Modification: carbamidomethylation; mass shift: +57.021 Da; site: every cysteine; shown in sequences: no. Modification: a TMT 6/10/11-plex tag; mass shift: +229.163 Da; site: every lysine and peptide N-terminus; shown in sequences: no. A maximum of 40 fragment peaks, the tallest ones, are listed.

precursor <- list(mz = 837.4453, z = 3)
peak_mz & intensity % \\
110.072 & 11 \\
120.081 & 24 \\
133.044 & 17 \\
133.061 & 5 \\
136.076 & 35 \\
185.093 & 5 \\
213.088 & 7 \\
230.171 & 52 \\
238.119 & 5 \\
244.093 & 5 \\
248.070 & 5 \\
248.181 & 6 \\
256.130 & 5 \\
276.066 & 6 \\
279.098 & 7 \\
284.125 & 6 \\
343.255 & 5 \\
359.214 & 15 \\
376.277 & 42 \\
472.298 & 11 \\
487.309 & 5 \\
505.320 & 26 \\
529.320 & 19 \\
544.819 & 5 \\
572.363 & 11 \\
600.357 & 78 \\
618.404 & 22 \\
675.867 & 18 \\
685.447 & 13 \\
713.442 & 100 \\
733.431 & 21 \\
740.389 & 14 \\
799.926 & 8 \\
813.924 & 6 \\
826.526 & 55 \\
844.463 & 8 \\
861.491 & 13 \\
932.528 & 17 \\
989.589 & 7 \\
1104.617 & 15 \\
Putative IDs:
#1 ELGAIIYN[+0.9840]CSNLAQDLEK [0.90]
#2 ELGAIIYNCSN[+0.9840]LAQDLEK [0.10]
Too few site-determining ions to place the modification firmly.
Chemical formula: C104[13C]8H182N24[15N]2O36S; Theoretical neutral mass: 2509.3140 Da; Intensity explained: 82%; Bond coverage: 14 of 17; From protein: 5'-3' exonuclease PLD4 (Pld4, Q8BG07); Position in protein: 240-257; Taxon: Mus musculus; Precursor neutral mass: 2509.314 Da
Fragment matches for the leading candidate: 133.044 imm(C(cam)), 136.076 imm(Y), 230.171 tag ion, 244.093 int. QD, 248.070 int. CS, 276.066 int. N[+0.9840]C, 279.098 int. YN[+0.9840], 359.214 b1, 376.277 y1, 472.298 b2, 487.309 y2-H2O, 505.320 y2, 529.320 b3, 572.363 a4, 600.357 b4, 618.404 y3, 685.447 a5, 713.442 b5, 733.431 y4, 826.526 b6, 844.463 y5-NH3, 861.491 y5, 932.528 y6, 989.589 b7, 1104.617 b8

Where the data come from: Source species: Mus musculus. Experimental condition: strain: C57BL/6J; material: pancreatic islets.